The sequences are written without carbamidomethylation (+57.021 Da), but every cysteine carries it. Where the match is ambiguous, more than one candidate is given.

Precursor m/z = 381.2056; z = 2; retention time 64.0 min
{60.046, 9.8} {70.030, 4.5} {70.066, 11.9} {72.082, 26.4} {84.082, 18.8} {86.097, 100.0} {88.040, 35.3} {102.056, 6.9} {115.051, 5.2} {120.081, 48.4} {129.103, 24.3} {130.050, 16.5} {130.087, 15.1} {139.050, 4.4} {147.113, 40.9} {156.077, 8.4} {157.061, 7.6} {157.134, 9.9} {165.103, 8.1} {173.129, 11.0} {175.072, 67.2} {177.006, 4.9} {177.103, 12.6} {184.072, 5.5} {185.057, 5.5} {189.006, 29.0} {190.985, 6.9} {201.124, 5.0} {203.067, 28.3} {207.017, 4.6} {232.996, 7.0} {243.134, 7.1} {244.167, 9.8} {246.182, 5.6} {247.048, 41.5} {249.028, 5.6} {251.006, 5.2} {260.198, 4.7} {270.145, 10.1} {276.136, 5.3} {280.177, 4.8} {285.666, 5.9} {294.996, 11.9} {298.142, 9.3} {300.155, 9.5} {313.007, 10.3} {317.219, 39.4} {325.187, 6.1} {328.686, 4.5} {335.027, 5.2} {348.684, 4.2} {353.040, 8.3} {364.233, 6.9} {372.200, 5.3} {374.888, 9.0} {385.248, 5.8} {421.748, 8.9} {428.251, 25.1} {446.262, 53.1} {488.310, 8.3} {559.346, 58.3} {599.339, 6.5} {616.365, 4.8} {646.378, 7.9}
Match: DSLEGLK (almost certain)
Modifications: none
Error: -0.0 ppm
Bonds covered: 6 of 6
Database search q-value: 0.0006
From protein: RNA polymerase-associated protein CTR9 (CTR9, P89105)
Species: Saccharomyces cerevisiae
Order not fixed by the main ion series: none
Assignments:
147.113: y1
260.198: y2
317.219: y3
446.262: y4
559.346: y5
280.177: y5++
646.378: y6
203.067: b2
129.103: y1-H2O
130.087: y1-NH3
428.251: y4-H2O
185.057: b2-H2O
298.142: b3-H2O
88.040: a1
175.072: a2
372.200: precursor-H2O++
173.129: internal-SL-CO
201.124: internal-SL
243.134: internal-LE
300.155: internal-LEG
60.046: imm(S)
84.082: imm(K-NH3)
86.097: imm(L/I)
102.056: imm(E)

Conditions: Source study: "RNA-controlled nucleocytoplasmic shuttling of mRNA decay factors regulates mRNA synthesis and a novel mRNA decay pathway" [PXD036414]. Sample species: Saccharomyces cerevisiae. Conditions of this sample: treatment: anti-FLAG pull-down (bait Xrn1-FLAG); extract: SDS-PAGE in-gel tryptic digest. Protein cleavage by trypsin. Instrument and fragmentation method: Q Exactive, HCD.